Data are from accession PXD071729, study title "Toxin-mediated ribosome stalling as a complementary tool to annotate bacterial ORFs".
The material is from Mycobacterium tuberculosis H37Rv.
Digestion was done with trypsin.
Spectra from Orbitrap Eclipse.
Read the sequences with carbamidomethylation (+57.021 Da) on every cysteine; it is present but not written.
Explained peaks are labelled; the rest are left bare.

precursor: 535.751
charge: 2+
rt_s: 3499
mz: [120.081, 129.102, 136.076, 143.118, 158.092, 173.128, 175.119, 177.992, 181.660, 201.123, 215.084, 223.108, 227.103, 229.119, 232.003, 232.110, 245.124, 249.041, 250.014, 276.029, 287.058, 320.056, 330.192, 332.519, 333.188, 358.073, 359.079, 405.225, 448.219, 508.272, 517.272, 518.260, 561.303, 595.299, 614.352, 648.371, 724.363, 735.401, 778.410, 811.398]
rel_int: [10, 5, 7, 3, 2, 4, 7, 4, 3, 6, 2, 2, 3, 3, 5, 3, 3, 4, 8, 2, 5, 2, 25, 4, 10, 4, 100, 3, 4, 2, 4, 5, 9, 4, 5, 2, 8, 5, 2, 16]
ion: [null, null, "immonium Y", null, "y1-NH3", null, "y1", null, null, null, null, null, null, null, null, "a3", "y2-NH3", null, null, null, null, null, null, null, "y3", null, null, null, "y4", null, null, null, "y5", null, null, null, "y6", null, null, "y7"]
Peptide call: GAMSYLDASR (0.99)
Mods: none; Elemental formula: C44H71N13O16S; Calculated mass: 1069.4862 Da; Share of listed intensity explained: 22%; Backbone bonds with an ion: 6 of 9; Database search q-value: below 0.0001; Protein match: Probable chromosome partitioning protein ParA (parA, Q1LVD4); Organism: Mycobacterium tuberculosis; Neutral mass: 1069.487 Da